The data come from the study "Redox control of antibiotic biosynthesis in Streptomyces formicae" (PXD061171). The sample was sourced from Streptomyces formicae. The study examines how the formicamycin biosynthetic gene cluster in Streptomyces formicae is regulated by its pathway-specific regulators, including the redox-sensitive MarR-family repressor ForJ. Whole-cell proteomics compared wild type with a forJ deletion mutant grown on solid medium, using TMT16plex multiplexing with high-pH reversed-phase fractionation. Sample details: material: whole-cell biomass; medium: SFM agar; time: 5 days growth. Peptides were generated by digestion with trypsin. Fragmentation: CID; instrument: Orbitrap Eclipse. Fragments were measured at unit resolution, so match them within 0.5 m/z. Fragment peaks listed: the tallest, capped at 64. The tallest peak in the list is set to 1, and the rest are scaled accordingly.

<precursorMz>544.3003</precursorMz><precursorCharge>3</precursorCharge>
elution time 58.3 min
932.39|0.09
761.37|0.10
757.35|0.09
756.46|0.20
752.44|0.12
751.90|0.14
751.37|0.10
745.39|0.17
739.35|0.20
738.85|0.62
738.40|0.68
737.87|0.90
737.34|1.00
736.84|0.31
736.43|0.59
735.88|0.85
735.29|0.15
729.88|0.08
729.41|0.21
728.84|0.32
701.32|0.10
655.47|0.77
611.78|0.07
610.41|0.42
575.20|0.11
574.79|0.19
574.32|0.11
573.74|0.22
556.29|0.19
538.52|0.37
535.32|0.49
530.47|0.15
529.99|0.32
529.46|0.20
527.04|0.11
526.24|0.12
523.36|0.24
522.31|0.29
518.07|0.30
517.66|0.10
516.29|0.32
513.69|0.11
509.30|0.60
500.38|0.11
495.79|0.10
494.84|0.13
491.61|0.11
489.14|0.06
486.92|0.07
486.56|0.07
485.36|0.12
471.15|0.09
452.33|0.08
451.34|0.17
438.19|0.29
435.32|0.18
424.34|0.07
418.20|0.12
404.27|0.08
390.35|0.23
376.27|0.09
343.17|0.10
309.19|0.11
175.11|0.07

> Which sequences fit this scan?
{"[TMTpro]-VGREETVAYFR": 0.99}

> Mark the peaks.
175.11 y1 | 309.19 b3++ | 376.27 a1 | 404.27 b1 | 438.19 b5++ | 485.36 y3 | 489.14 b6++ | 529.46 b7-H2O++ | 556.29 y4 | 573.74 b8++ | 655.47 b9++ or y5 | 728.84 b10++ | 756.46 y6 | 757.35 y6 isotope

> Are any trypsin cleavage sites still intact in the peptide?
Missed sites: 1, after R3.

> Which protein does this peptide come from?
Pyridoxine/pyridoxamine 5'-phosphate oxidase (pdxH, A0A291QA67), residues 124 to 134.